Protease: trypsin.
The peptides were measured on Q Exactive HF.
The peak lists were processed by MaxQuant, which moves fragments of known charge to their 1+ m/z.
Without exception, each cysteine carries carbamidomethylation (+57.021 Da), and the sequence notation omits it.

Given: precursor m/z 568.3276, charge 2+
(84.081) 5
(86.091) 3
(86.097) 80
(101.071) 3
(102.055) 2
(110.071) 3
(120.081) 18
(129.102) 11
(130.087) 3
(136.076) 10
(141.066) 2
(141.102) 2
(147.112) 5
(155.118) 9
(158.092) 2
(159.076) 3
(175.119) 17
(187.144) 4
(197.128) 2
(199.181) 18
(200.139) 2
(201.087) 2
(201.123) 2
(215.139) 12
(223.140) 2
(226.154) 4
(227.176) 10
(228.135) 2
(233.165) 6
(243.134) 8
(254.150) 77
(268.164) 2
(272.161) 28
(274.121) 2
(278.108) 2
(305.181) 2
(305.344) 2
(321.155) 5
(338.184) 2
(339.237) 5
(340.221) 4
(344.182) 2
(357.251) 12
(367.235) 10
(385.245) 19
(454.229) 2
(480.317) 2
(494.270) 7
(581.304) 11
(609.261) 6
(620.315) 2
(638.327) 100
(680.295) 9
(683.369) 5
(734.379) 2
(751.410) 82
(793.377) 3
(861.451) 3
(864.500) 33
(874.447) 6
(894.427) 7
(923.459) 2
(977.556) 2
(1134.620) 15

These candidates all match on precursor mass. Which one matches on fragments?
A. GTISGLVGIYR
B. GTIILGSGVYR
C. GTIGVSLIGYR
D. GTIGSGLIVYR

Option B.

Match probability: 0.99
Assigned peaks: y1 at 175.12; y2 at 338.18; y4 at 494.27; y5 at 581.30; y6 at 638.33; y7 at 751.41; y8 at 864.50; b2 at 159.08; b3 at 272.16; b4 at 385.25; y1-NH3 at 158.09; y2-NH3 at 321.16; y6-H2O at 620.32; y7-NH3 at 734.38; b2-H2O at 141.07; b3-H2O at 254.15; b4-H2O at 367.24; b5-H2O at 480.32; a4 at 357.25; TI-CO internal at 187.14; TI-H2O internal at 197.13; II-CO internal at 199.18; TI internal at 215.14; II internal at 227.18; imm(L/I) at 86.10; imm(Y) at 136.08